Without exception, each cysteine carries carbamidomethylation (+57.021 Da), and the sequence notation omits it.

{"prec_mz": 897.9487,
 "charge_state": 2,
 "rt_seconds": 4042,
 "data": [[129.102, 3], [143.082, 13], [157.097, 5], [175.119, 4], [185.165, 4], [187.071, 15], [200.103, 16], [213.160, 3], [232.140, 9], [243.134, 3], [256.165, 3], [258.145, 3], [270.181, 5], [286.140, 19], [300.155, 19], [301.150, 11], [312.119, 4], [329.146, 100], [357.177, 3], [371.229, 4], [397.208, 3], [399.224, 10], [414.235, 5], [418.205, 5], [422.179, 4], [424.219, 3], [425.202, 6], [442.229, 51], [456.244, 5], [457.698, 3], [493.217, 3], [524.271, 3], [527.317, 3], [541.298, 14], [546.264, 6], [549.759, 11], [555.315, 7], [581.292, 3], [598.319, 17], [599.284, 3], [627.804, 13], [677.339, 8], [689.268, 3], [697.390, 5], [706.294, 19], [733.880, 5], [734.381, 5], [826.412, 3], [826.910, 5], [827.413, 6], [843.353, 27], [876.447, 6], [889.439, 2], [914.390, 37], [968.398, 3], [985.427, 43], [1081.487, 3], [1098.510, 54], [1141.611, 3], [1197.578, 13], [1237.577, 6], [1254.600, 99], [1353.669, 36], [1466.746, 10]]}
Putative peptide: (carb)-VGELVGVLAAHCQGEGR, probability 99%
Modifications: carbamylation on the N-terminus
Calculated monoisotopic mass: 1793.8843 Da
Organism: Homo sapiens
Residues whose order the peaks leave open: G14-E15
Interpreted peaks:
129.102  VG-CO internal
143.082  b1
157.097  VG internal
175.119  y1
185.165  LV-CO internal
187.071  GE internal
200.103  b2
213.160  LV internal
232.140  y2
243.134  EL internal
256.165  VGV internal
270.181  LVG internal
300.155  GEL internal
301.150  a3
329.146  b3
399.224  GELV internal
414.235  a4
418.205  y4
424.219  b4-H2O
442.229  b4
457.698  y8^2
493.217  y9^2
541.298  b5
546.264  y5
549.759  y10^2
598.319  b6
627.804  y12^2
677.339  y13^2
689.268  y6-NH3
697.390  b7
706.294  y6
733.880  y14^2
734.381  y14^2 13C
826.910  y16^2
827.413  y16^2 13C
843.353  y7
889.439  precursor-NH3^2
914.390  y8
968.398  y9-NH3
985.427  y9
1081.487  y10-NH3
1098.510  y10
1197.578  y11
1237.577  y12-NH3
1254.600  y12
1353.669  y13
1466.746  y14

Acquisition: The sample comes from Homo sapiens. Experimental condition: clinical group: histologically normal; time: adult; material: monocytes; extract: basic reversed-phase peptide fractionation; method: basic reversed-phase fractionation, LTQ Orbitrap Elite; fraction: 16. The protease used was trypsin. Fragmentation type: HCD.